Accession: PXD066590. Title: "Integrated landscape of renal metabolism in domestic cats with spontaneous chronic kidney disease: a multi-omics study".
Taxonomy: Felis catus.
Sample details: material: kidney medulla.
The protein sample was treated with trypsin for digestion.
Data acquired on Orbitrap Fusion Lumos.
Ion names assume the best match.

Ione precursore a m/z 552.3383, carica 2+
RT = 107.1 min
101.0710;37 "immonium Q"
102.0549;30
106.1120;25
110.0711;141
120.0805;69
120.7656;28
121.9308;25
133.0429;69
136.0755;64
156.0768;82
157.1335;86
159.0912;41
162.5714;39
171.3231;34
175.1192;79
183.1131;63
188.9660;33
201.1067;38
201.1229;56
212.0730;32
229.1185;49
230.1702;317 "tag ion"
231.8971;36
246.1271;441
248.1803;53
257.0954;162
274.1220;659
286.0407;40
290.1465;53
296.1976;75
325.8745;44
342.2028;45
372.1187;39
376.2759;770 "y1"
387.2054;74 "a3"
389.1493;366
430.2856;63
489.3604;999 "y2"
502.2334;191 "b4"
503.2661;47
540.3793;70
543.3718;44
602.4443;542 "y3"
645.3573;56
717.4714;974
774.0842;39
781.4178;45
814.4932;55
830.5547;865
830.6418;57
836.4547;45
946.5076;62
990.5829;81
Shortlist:
1) [Acetyl]-MLQSLIK[TMT6plex] | 90%
Modifications: acetylation on the N-terminus and a TMT 6/10/11-plex tag on K7 | Error: -0.2 ppm | Bond coverage: 3 of 6 | Protein: ATP synthase membrane subunit 6.8PL (ATP5MJ, A0ABI7X8G5) | Protein positions: 21-27 | Species: Felis catus | Measured neutral mass: 1102.662 Da | Order taken from the database: M1-S4